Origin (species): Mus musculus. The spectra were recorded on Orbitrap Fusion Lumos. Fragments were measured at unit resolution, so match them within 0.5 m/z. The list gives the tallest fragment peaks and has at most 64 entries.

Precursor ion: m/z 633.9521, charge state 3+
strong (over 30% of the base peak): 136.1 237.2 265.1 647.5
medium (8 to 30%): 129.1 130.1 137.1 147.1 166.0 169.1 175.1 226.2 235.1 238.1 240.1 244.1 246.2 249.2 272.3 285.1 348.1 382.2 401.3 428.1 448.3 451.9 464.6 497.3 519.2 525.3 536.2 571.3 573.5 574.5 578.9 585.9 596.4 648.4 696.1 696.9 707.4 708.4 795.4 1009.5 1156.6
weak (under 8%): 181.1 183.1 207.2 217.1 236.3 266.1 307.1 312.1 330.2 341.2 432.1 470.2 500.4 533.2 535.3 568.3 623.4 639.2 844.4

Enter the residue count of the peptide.
Peptide length = 16 residues.

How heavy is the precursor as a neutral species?
By the relation M = (m/z − 1.00728) × 3, M is 1898.834 Da.

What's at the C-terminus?
It is lysine (K).

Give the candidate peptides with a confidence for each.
{"TYFPHFDVSHGS[Phospho]AQVK": "90%", "TYFPHFDVS[Phospho]HGSAQVK": "5%"}

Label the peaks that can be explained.
129.1 → y1-H2O+
136.1 → imm Y
147.1 → y1+
237.2 → a2+
246.2 → y2+
265.1 → b2+
432.1 → y12-H3PO4+++
571.3 → y6-H3PO4+
578.9 → y11-H3PO4++
647.5 → y12-H3PO4++
696.1 → y13-H3PO4++ or y12++
795.4 → y8-H3PO4+
1009.5 → y10-H3PO4+
1156.6 → y11-H3PO4+